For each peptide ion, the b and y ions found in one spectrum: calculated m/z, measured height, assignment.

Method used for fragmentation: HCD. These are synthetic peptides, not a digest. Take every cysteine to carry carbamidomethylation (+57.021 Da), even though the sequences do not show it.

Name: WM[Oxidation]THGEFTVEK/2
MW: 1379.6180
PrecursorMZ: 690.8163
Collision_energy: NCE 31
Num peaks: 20
147.113 775 y1
276.155 564 y2
334.122 406 b2
375.224 179 y3
435.170 69 b3
473.735 373 y8(2+)
476.271 87 y4
503.708 47 b8(2+)
524.259 302 y9(2+)
572.229 143 b4
597.777 317 y10(2+)
623.340 217 y5
758.293 84 b6
809.404 698 y7
905.361 173 b7
946.463 541 y8
1047.510 999 y9
1105.477 218 b9
1194.546 58 y10
1234.520 201 b10

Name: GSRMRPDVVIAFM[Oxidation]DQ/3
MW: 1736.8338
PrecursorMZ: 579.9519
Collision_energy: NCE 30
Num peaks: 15
147.076 310 y1
262.103 345 y2
400.695 124 b7(2+)
409.139 49 y3
450.229 45 b8(2+)
499.764 121 b9(2+)
556.207 15 y4
556.306 265 b10(2+)
591.824 693 b11(2+)
665.358 999 b12(2+)
738.876 471 b13(2+)
796.390 303 b14(2+)
797.397 155 y13(2+)
800.383 21 b7
899.452 14 b8

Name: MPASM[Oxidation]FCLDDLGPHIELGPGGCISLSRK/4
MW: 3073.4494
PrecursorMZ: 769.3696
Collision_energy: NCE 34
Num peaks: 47
147.113 80 y1
229.101 72 b2
252.169 13 y4(2+)
295.685 101 y5(2+)
300.138 203 b3
303.214 31 y2
352.227 67 y6(2+)
387.170 55 b4
390.246 180 y3
432.242 52 y7(2+)
460.753 41 y8(2+)
489.263 17 y9(2+)
503.330 218 y4
534.205 60 b5
537.790 178 y10(2+)
566.301 114 y11(2+)
590.362 999 y5
593.317 27 y17(3+)
622.843 34 y12(2+)
631.012 109 y18(3+)
669.354 27 y19(3+)
681.273 60 b6
687.364 40 y13(2+)
703.446 323 y6
743.906 31 y14(2+)
794.833 54 b14(2+)
841.304 29 b7
851.375 55 b15(2+)
860.962 44 y16(2+)
863.477 119 y7
889.473 85 y17(2+)
915.897 74 b16(2+)
920.498 83 y8
946.015 51 y18(2+)
972.439 33 b17(2+)
977.520 169 y9
1000.949 135 b18(2+)
1003.528 47 y19(2+)
1061.042 74 y20(2+)
1074.572 46 y10
1117.583 46 y21(2+)
1131.594 79 y11
1184.442 59 b10
1197.599 40 y22(2+)
1244.678 36 y12
1271.133 34 y23(2+)
1373.721 41 y13

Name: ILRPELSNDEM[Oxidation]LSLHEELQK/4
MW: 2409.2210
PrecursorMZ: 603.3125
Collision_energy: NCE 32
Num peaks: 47
147.113 196 y1
192.142 7 b3(2+)
227.175 83 b2
275.171 88 y2
305.190 106 b5(2+)
361.732 90 b6(2+)
383.277 161 b3
388.255 103 y3
392.203 114 y6(2+)
405.248 128 b7(2+)
448.745 51 y7(2+)
458.231 15 y11(3+)
462.269 11 b8(2+)
480.329 16 b4
492.261 159 y8(2+)
496.573 16 y12(3+)
517.298 90 y4
519.783 42 b9(2+)
534.587 7 y13(3+)
548.803 199 y9(2+)
584.304 20 b10(2+)
601.293 21 y15(3+)
609.372 999 b5
622.321 249 y10(2+)
646.341 236 y5
657.822 11 b11(2+)
676.658 13 y17(3+)
686.842 154 y11(2+)
722.456 473 b6
728.692 115 y18(3+)
744.356 237 y12(2+)
755.379 72 b19(3+)
766.386 247 y19(3+)
783.400 255 y6
801.377 159 y13(2+)
809.488 215 b7
844.893 113 y14(2+)
896.484 108 y7
901.435 15 y15(2+)
923.531 54 b8
983.516 234 y8
1011.994 33 b17(2+)
1038.558 53 b9
1096.600 96 y9
1167.600 13 b10
1243.635 15 y10
1314.636 10 b11

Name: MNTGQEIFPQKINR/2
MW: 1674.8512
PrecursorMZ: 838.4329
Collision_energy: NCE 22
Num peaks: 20
175.119 103 y1
246.091 102 b2
289.162 100 y2
347.138 59 b3
402.246 133 y3
530.341 89 y4
532.218 96 b5
661.261 188 b6
665.367 178 y11(2+)
715.891 543 y12(2+)
755.452 999 y6
772.913 145 y13(2+)
774.345 226 b7
902.521 700 y7
921.413 182 b8
1015.605 358 y8
1144.647 251 y9
1274.620 59 b11
1387.704 112 b12
1501.747 59 b13

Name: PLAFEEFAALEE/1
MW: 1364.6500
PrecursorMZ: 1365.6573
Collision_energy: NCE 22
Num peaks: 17
211.144 6 b2
282.181 19 b3
390.187 4 y3
429.250 47 b4
461.224 5 y4
558.292 124 b5
679.330 28 y6
687.335 237 b6
808.372 84 y7
834.403 302 b7
905.440 538 b8
937.415 45 y8
976.477 999 b9
1084.483 21 y9
1089.562 847 b10
1155.520 14 y10
1218.604 570 b11

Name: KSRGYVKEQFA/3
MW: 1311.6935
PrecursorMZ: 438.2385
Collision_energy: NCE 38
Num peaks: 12
237.123 578 y2
296.664 82 b5(2+)
346.198 449 b6(2+)
410.245 139 b7(2+)
429.257 60 b4
474.767 510 b8(2+)
538.796 105 b9(2+)
592.320 160 b5
592.807 124 y10(2+)
622.320 91 y5
691.389 999 b6
819.484 155 b7

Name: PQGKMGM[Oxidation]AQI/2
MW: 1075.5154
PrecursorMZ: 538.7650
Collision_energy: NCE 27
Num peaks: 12
132.102 63 y1
226.119 658 b2
260.160 169 y2
283.140 77 b3
331.198 104 y3
411.235 118 b4
473.218 736 b9(2+)
490.239 107 y9(2+)
542.276 114 b5
817.370 297 b8
851.411 999 y8
979.470 328 y9

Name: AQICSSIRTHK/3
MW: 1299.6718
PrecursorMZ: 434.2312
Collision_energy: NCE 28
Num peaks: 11
147.113 117 y1
200.103 372 b2
284.172 15 y2
313.187 17 b3
414.738 89 y7(2+)
494.753 580 y8(2+)
541.320 51 y4
551.295 999 y9(2+)
741.437 71 y6
828.469 281 y7
988.499 105 y8

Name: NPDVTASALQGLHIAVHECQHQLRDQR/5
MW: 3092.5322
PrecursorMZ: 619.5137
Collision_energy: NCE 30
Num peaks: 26
175.119 193 y1
212.103 408 b2
303.178 999 y2
327.130 93 b3
426.198 96 b4
559.606 29 y13(3+)
574.306 33 y4
597.301 373 y14(3+)
620.802 159 y9(2+)
642.987 293 y15(3+)
685.315 305 b7
685.323 305 y10(2+)
699.689 695 y17(3+)
742.375 409 y18(3+)
753.853 181 y11(2+)
780.070 413 y19(3+)
803.387 107 y12(2+)
803.749 231 y20(3+)
815.448 38 y6
832.759 576 y21(3+)
838.905 485 y13(2+)
856.438 263 y22(3+)
890.121 172 y23(3+)
895.447 325 y14(2+)
963.977 203 y15(2+)
1049.030 144 y17(2+)

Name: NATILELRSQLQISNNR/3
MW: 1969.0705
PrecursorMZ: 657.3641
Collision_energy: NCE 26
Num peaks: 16
175.119 13 y1
186.087 148 b2
287.135 80 b3
400.219 41 b4
490.237 89 y4
513.303 11 b5
603.321 86 y5
608.331 128 y10(2+)
664.873 200 y11(2+)
729.395 353 y12(2+)
731.379 71 y6
785.937 999 y13(2+)
842.479 676 y14(2+)
844.464 19 y7
893.003 804 y15(2+)
928.521 34 y16(2+)